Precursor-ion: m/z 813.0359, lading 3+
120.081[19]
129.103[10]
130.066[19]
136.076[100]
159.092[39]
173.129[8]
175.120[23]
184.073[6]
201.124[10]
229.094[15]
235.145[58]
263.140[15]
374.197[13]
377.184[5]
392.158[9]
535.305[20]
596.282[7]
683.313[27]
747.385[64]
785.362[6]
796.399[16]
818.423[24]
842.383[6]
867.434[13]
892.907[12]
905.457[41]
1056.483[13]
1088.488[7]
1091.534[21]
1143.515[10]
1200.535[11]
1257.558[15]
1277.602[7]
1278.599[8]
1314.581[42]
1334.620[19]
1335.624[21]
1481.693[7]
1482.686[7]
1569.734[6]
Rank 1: YVNNYTNSFGGEWSAPDTMKR
Reliability: 0.99
Modified residues: none | Molecular formula: C107H153N29O35S | Calculated mass: 2436.0805 Da | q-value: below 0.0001 | Source protein: Tripartite motif-containing protein 29 (TRIM29, Q14134) | Protein positions: 450-470
Assigned peaks: 136.076 is immonium Y; 747.385 is y6; 235.145 is a2; 905.457 is y8; 159.092 is immonium W; 818.423 is y7; 175.120 is y1; 1335.624 is y12 isotope; 1091.534 is y9; 535.305 is y4; 1334.620 is y12; 120.081 is immonium F; 263.140 is b2; 229.094 is int NN; 374.197 is y6 2+; 392.158 is int NNY; 1278.599 is y11 isotope; 1482.686 is y13 isotope; 1277.602 is y11; 1481.693 is y13; 377.184 is b3

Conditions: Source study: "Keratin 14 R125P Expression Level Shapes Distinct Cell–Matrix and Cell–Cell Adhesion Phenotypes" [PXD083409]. Sample origin: Homo sapiens. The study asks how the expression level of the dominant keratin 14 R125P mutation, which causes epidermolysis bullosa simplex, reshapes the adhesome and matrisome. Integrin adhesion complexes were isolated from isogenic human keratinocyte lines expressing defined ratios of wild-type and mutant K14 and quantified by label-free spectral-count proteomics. Cells grown 72 h, crosslinked with DTBP, lysed in RIPA, cell bodies washed off, adhesion complexes scraped, acetone-precipitated, in-gel trypsin digested; nanoLC-MS/MS (UltiMate 3000, Q Exactive HF, 60 min gradient), Mascot/Scaffold spectral counting. Sample details: material: integrin adhesion complexes from keratinocytes; time: 72 h culture; extract: DTBP-crosslinked integrin adhesion complex isolation, in-gel trypsin digestion. Digestion of the proteins employed trypsin. The peptides were measured on Q Exactive HF.